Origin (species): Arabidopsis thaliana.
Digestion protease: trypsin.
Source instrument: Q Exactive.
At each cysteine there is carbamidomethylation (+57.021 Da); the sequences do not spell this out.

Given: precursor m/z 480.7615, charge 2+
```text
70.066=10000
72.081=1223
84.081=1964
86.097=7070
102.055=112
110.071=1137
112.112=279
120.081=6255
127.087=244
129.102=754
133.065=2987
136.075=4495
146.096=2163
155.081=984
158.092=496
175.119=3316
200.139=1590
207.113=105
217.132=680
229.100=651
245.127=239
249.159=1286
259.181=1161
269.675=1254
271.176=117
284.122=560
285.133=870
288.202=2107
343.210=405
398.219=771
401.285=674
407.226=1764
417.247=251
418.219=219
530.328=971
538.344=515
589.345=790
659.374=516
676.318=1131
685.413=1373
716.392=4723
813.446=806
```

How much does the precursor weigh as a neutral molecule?
A neutral mass of 959.508 Da follows from (m/z − 1.00728) × 2.

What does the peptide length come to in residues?
8 residues in total.

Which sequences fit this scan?
FPGEIELR
Probability: 0.99

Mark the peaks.
175.119 y1, 288.202 y2, 417.247 y3, 530.328 y4, 659.374 y5, 716.392 y6, 813.446 y7, 407.226 y7++, 245.127 b2, 158.092 y1-NH3, 271.176 y2-NH3, 398.219 y7-H2O++, 217.132 a2, 127.087 internal-PG-CO, 155.081 internal-PG, 284.122 internal-PGE, 70.066 imm. P, 86.097 imm. L/I, 102.055 imm. E, 120.081 imm. F

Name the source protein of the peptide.
SelT-like protein (At3g47300, Q9STZ2), residues 186 to 193 (other genes whose proteins hold it: 7).

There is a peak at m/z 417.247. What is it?
m/z 417.247 = y3; the last 3 residues (ELR), charge 1+.